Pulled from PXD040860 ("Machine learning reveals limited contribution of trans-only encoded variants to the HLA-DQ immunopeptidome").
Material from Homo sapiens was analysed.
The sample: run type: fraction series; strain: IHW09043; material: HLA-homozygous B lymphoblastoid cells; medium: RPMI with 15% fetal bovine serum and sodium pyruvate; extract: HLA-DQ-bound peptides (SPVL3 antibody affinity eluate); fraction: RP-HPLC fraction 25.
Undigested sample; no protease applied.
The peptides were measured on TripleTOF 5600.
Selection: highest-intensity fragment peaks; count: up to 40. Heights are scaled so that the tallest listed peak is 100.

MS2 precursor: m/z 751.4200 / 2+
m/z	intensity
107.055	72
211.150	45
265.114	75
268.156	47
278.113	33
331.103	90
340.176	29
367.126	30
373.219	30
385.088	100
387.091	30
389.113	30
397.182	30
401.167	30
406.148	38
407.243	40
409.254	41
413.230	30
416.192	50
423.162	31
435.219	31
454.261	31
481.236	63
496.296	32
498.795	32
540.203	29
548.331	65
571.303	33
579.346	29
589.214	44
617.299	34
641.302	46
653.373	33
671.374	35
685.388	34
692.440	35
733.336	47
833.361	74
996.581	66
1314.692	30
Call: TPIIATLASGAVAAVM[Oxidation] (tentative)
Observed mass: 1500.825 Da
Identified fragments: y(2) at 265.11, b(5) at 496.30, b(6)-H2O at 579.35, b(7)-H2O at 692.44, b(11) at 996.58